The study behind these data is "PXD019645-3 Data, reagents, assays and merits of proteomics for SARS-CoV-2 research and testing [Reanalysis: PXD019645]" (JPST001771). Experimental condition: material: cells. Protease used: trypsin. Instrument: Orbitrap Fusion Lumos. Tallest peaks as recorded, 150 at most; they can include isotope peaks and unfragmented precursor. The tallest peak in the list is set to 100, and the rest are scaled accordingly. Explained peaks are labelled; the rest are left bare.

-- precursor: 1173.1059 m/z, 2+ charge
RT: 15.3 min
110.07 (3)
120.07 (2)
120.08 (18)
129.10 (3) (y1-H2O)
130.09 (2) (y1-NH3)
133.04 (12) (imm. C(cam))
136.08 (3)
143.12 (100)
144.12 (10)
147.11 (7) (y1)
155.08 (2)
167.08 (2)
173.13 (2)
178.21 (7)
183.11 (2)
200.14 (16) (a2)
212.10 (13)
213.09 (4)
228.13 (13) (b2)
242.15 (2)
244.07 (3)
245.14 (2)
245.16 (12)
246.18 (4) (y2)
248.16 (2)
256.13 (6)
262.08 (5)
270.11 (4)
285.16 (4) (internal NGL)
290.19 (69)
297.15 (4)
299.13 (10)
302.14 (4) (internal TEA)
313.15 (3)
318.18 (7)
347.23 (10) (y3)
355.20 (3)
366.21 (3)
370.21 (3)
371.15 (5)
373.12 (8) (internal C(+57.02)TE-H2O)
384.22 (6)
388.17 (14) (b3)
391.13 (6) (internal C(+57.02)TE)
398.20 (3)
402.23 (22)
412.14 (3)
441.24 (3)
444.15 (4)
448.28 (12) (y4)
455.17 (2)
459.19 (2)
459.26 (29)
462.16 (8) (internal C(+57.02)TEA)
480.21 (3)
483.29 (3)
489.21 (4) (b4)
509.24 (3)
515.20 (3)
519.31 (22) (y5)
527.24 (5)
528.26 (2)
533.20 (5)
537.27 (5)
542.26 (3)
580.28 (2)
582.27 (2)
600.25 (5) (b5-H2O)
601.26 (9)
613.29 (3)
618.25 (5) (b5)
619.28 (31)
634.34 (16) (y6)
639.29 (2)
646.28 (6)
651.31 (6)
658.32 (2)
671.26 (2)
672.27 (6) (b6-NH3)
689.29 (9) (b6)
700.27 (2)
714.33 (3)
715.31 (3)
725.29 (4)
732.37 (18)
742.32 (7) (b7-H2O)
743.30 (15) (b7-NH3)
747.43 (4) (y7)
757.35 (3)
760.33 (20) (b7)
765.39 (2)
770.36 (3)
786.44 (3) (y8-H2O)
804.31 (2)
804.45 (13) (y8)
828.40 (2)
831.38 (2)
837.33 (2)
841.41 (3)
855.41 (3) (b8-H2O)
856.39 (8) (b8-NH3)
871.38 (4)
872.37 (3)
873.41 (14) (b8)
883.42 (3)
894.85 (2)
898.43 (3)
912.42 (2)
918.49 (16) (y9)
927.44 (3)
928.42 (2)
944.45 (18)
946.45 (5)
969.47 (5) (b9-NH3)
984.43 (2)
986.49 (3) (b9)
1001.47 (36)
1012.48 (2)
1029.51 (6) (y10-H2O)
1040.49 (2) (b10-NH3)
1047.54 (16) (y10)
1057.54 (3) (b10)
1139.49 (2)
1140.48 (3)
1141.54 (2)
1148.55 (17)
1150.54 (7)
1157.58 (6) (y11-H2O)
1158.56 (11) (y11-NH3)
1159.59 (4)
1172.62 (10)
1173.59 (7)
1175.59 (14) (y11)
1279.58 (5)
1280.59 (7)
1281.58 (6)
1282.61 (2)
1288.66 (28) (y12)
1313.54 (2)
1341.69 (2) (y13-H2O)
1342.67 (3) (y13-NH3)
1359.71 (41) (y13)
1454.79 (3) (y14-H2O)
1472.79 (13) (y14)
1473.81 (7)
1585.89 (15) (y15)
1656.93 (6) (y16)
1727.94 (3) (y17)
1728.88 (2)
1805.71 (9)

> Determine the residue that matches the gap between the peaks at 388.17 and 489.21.
Subtraction gives 101.04, which matches the residue mass of threonine (T) (101.05).

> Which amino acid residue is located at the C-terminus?
K = lysine.

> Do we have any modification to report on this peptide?
Yes, this peptide carries carbamidomethylation on C3.

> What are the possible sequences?
NLC(+57.02)TEAALLALQENGLDATTVK
Estimated confidence: high
Close rivals: none